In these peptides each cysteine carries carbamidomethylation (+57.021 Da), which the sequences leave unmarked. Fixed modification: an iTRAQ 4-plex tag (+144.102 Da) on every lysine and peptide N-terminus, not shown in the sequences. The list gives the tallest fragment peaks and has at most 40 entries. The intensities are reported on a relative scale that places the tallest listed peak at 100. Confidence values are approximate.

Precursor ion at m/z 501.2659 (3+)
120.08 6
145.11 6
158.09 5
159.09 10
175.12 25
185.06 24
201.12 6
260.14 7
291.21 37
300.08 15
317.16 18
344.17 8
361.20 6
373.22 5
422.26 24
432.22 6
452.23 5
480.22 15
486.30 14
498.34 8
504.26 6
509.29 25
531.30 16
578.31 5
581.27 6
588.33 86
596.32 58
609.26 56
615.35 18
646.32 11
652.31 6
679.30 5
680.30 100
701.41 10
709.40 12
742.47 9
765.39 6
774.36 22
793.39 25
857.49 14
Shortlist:
  GDYEALISSMK	0.99
Molecular formula: C60[13C]6H108N14[15N]2O21S
Intensity explained: 55%
Backbone bonds with an ion: 9 of 10
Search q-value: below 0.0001
From protein: Coiled-coil domain-containing protein 63 (Ccdc63, Q8CDV6)
Residues: 101-111
Species: Mus musculus
Order taken from the database: G1-D2
Peak annotations:
- tag ion, 145.11
- int(IS), 201.12
- y1, 291.21
- b2, 317.16
- y2, 422.26
- a3, 452.23
- b3, 480.22
- y3, 509.29
- y4-H2O, 578.31
- a4, 581.27
- y4, 596.32
- b4, 609.26
- a5, 652.31
- b5, 680.30
- y5, 709.40
- a6, 765.39
- b6, 793.39

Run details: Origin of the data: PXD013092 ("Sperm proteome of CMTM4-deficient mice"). The biological source of the sample is Mus musculus. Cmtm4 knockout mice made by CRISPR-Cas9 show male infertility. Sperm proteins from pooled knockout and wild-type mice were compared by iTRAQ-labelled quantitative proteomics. Experimental condition: material: sperm; itraq mix: Cmtm4 knockout and wild type. Digestion: trypsin. Source instrument: Q Exactive.